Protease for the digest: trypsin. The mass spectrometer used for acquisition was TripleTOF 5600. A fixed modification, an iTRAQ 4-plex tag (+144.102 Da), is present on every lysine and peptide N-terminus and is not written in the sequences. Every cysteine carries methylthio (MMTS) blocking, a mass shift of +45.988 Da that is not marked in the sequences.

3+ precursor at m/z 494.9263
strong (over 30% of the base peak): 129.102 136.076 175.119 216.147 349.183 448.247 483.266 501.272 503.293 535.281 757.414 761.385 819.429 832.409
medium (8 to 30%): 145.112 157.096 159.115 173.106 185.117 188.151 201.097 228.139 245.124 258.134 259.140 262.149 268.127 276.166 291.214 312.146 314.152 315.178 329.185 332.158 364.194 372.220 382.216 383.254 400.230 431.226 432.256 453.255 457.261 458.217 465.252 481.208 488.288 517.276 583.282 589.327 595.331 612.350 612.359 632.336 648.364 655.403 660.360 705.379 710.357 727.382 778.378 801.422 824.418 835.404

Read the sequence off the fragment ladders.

With a charge of 3+, the precursor at m/z 494.9263 amounts to 1481.757 Da as a neutral molecule.

y series from the C-terminal end, starting value H2O + H+ (19.018):
y1 175.119: +156.101 = R
y2 262.149: +87.030 = S
y3 349.183: +87.034 = S
y4 448.247: +99.064 = V
y5 535.281: +87.034 = S
y6 648.364: +113.083 = L/I
y7 705.379: +57.015 = G
y ion 819.429: +114.050 = maybe N, or G + G
End of the y ladder to MH+: 663.34 = a gap, left open

In the b series, reading runs from the N-terminus and begins at a proton (1.007):
b1 216.147: +215.140 = A with the terminal +144.10
b3 400.230: +184.083 = a gap that may be P + S (this step gives no order)
b4 501.272: +101.042 = T
b ion 778.378: +277.106 = a gap that may be N + Y (this step gives no order)
b ion 835.404: +57.026 = G

From b 501.272, y 819.429 and the neutral mass: 163.07 = Y

So far the sequence reads A(184.083 Da)TY(114.050 Da)GLSVSSR, with masses in place of the unread parts. L = Leu or Ile.

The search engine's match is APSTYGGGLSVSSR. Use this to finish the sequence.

184.083 = PS (calculated 184.085)
114.050 = GG (calculated 114.043)
The whole peptide comes to 1481.760 Da, against 1481.757 measured.

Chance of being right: 0.99
Peak annotations: immonium Y (136.076), y1 (175.119), a1 (188.151), b1 (216.147), y2-NH3 (245.124), y5-H2O^2 (259.140), y2 (262.149), y3-NH3 (332.158), y3 (349.183), b3-H2O (382.216), b3 (400.230), y4-NH3 (431.226), y4 (448.247), b4-H2O (483.266), b4 (501.272), y5-H2O (517.276), y5 (535.281), y6 (648.364), y7 (705.379), b7 (778.378), y9-H2O (801.422), y9 (819.429), b8 (835.404)